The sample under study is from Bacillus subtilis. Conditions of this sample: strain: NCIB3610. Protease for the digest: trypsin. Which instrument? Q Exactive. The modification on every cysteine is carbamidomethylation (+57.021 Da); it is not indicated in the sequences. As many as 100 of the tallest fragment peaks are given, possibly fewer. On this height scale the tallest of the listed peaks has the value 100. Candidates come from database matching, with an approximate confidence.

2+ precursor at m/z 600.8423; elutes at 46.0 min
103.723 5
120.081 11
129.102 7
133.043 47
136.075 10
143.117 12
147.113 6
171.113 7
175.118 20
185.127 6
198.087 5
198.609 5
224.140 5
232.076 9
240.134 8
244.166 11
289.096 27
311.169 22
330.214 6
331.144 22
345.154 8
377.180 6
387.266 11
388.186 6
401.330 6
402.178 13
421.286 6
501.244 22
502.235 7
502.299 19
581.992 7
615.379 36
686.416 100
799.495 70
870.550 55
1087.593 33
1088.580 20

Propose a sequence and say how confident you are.
IGCAIAIDVLR
How sure: 99%

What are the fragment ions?
y(6) (686.416); y(7) (799.495); y(8) (870.550); immonium C(cam) (133.043); y(5) (615.379); y(10) (1087.593); int. GCA (289.096); b(3) (331.144); y(1) (175.118); y(4) (502.299); b(4) (402.178); a(2) (143.117); y(3) (387.266); int. CA (232.076); b(2) (171.113); int. AI (185.127)

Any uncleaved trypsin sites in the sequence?
Count: 0.